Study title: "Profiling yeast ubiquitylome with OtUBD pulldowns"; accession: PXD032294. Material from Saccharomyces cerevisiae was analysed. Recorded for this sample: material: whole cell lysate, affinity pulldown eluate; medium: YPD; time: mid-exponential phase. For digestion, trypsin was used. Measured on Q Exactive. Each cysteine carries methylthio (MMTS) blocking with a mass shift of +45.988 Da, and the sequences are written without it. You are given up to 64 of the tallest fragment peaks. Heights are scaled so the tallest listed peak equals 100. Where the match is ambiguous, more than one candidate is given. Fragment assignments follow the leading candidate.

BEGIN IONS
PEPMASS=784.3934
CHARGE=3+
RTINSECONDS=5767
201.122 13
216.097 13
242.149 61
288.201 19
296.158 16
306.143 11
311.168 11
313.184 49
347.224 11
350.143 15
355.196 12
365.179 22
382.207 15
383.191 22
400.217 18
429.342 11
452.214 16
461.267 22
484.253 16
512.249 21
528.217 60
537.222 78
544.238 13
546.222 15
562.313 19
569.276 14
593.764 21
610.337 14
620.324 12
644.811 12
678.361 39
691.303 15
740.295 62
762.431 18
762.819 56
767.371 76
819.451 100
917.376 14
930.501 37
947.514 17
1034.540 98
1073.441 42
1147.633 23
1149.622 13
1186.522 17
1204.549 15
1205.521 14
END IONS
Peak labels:
y8	819.451
y10	1034.540
b11-H2O++	537.222
b11-H2O	1073.441
y9-NH3	930.501
y11	1147.633
y4	461.267
b12-H2O++	593.764
y5	562.313
y7	762.431
y9	947.514
b12-H2O	1186.522
b12	1204.549
b3	350.143
b11++	546.222
b9	917.376
internal-SL	201.122
internal-QS	216.097
y3	347.224
Candidate peptides:
  [Gln->pyro-Glu]-QHTGQSHSASSLLSQGSLTNLSK: 99%
Mods: cyclisation to pyroglutamate on the N-terminus; Molecular formula: C97H159N31O37; Calculated mass: 2350.1513 Da; Error: +3.0 ppm; Matched intensity: 45%; Bonds covered: 11 of 22; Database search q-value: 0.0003; From protein: Protein BNI1 (BNI1, P41832); Protein positions: 141-163